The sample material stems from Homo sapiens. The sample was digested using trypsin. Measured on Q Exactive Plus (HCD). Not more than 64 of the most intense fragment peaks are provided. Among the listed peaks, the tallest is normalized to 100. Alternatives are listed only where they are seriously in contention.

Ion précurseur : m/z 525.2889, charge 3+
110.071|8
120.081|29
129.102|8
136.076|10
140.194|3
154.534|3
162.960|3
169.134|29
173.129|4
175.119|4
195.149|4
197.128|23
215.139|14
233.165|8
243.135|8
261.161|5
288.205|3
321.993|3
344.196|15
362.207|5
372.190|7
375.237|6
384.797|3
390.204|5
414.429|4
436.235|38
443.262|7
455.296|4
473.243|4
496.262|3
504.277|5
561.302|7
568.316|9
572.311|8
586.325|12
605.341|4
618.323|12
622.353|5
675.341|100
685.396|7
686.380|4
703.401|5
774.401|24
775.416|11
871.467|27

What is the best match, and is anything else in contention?
EIFLTVPVGGGESLR (0.99)

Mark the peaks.
120.08 [immonium F], 169.13 [int VP-CO], 175.12 [y1+], 197.13 [int VP], 215.14 [a2+], 233.17 [int IF-CO], 243.14 [b2+], 261.16 [int IF], 288.21 [y2+], 362.21 [a3+], 372.19 [b3-H2O+], 375.24 [y3+], 390.20 [b3+], 436.24 [y9++], 504.28 [y4+], 561.30 [y5+], 586.33 [b5-H2O+], 618.32 [y6+], 675.34 [y7+], 685.40 [b6-H2O+], 703.40 [b6+], 774.40 [y8+], 871.47 [y9+]

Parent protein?
Borealin (CDCA8, Q53HL2), residues 226 to 240.

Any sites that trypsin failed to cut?
None.

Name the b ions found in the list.
b2, b3 and b6.